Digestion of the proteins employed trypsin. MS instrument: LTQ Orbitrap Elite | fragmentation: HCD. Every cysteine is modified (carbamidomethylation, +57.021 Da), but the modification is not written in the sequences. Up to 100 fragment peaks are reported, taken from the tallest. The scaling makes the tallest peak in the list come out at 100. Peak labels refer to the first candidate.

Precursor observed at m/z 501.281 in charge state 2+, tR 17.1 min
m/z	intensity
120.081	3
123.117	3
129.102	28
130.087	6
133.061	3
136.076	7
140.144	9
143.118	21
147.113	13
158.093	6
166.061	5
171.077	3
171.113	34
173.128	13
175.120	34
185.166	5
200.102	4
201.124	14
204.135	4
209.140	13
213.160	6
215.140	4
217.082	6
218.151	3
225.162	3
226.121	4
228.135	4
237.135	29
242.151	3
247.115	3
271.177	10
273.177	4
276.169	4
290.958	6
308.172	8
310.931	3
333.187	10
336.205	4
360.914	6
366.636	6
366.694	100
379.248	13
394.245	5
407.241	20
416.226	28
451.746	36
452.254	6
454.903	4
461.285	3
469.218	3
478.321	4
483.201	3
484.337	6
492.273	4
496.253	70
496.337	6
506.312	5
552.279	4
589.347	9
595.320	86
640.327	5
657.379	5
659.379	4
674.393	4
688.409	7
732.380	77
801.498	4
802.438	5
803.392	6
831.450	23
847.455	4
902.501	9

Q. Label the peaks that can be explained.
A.
175.12	y1
276.17	y2
333.19	y3
496.25	y4
595.32	y5
732.38	y6
366.69	y6++
831.45	y7
416.23	y7++
451.75	y8++
171.11	b2
407.24	b4
506.31	b5
158.09	y1-NH3
143.12	a2
379.25	a4
492.27	precursor-H2O++
209.14	internal-VH-CO
237.14	internal-VH
308.17	internal-AVH
336.21	internal-VHV
136.08	immonium Y

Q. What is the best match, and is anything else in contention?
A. {"VAVHVYGTR": 0.99}

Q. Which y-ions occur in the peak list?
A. y1, y2, y3, y4, y5, y6, y7 and y8.

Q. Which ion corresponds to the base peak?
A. The ion y6++ accounts for m/z 366.694: the last 6 residues (HVYGTR), charge 2+.

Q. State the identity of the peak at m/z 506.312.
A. m/z 506.312 = b5; the first 5 residues (VAVHV), charge 1+.

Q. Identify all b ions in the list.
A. b2, b4 and b5.